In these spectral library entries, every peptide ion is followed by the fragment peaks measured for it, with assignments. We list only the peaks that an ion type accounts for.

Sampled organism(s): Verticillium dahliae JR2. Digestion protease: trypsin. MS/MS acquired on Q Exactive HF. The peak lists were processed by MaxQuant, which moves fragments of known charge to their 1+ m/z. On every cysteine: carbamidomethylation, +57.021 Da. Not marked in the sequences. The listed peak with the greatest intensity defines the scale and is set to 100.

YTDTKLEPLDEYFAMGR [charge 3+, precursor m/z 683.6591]
175.12   14 <y1+>
217.08   5 <int TD>
230.15   5 <int TK>
232.14   10 <y2+>
237.12   32 <a2+>
245.08   5 <int DE>
265.12   18 <b2+>
326.17   15 <int PLD>
363.18   22 <y3+>
434.22   65 <y4+>
581.29   100 <y5+>
744.35   59 <y6+>
851.41   28 <b7+>
855.37   7 <y7-H2O+>
873.39   35 <y7+>
988.42   63 <y8+>
1101.49   11 <y9+>
1198.56   60 <y10+>
1305.61   11 <b11+>
1327.59   20 <y11+>
1440.68   4 <y12+>
Posterior probability: 99%

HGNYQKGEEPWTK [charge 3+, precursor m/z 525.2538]
110.07   58 <imm. H>
129.10   100 <y1-H2O+>
130.09   55 <y1-NH3+>
136.08   49 <imm. Y>
147.11   39 <y1+>
159.09   18 <imm. W>
195.09   13 <b2+>
248.16   17 <y2+>
292.13   11 <int YQ>
309.13   13 <b3+>
472.20   14 <b4+>
531.29   17 <y4+>
600.25   22 <b5+>
846.40   59 <y7+>
Posterior probability: 99%